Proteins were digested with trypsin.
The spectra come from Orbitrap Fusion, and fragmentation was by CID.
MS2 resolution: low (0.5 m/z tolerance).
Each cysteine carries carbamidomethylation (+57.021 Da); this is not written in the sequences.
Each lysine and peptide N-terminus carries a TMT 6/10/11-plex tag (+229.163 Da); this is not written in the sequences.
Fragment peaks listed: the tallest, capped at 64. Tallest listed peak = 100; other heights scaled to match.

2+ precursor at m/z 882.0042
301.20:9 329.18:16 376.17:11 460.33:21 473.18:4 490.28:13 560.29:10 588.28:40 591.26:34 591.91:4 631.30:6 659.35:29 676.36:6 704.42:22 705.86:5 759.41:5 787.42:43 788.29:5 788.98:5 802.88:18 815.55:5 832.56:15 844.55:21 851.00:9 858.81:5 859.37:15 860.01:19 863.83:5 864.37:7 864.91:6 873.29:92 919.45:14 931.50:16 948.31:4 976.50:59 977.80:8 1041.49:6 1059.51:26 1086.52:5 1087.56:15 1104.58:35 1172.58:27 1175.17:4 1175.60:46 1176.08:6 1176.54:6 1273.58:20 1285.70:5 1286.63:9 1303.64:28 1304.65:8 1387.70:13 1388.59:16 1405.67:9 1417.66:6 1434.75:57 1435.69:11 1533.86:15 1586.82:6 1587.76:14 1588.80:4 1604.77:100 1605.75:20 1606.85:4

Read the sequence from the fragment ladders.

Precursor m/z = 882.0042, charge = 2+, neutral mass = 1761.994 Da.

y-ion ladder, read starting at the C-terminus, from H2O plus a proton (19.018):
y1 376.17: +357.15 = K(+229.16)
y2 490.28: +114.11 = N
y3 591.26: +100.98 = T
y4 704.42: +113.16 = L/I
y5 832.56: +128.14 = Q
y6 919.45: +86.89 = S
y7 976.50: +57.05 = G
y8 1104.58: +128.08 = Q
y9 1175.60: +71.02 = A
y10 1303.64: +128.04 = Q
y11 1434.75: +131.11 = M
Intact peptide (MH+) less the final y ion: 328.25 = V with the terminal +229.16

b ladder, starting at 1.007 for a proton, read from the N-terminus:
b1 329.18: +328.17 = V with the terminal +229.16
b2 460.33: +131.15 = M
b3 588.28: +127.95 = Q
b4 659.35: +71.07 = A
b5 787.42: +128.07 = Q
b6 844.55: +57.13 = G
b7 931.50: +86.95 = S
b8 1059.51: +128.01 = Q
b9 1172.58: +113.07 = L/I
b10 1273.58: +101.00 = T
b11 1387.70: +114.12 = N
What remains between the final b ion and the whole peptide (MH+, less water)? 357.29 = K(+229.16)

Match: VMQAQGSQLTNK, calculated mass 1761.981 Da. Telling L from I takes more than these masses.

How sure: 99%
Annotation: 873.29 (p-H2O++) | 976.50 (y7) | 1434.75 (y11) | 1175.60 (y9) | 787.42 (b5) | 588.28 (b3) | 1104.58 (y8) | 591.26 (y3) | 659.35 (b4) | 1303.64 (y10) | 1172.58 (b9) | 1059.51 (b8) | 704.42 (y4) | 460.33 (b2) | 844.55 (b6) | 1273.58 (b10) | 329.18 (b1) | 931.50 (b7) | 832.56 (y5) | 1087.56 (y8-NH3) | 919.45 (y6) | 1387.70 (b11) | 490.28 (y2) | 376.17 (y1) | 1435.69 (y11 iso1) | 560.29 (a3) | 1286.63 (y10-NH3) | 301.20 (a1) | 1304.65 (y10 iso1) | 1417.66 (y11-NH3) | 631.30 (a4) | 1041.49 (b8-H2O) | 1086.52 (y8-H2O) | 1285.70 (y10-H2O) | 815.55 (y5-NH3) | 759.41 (a5) | 788.29 (b5 iso1) | 473.18 (y2-NH3)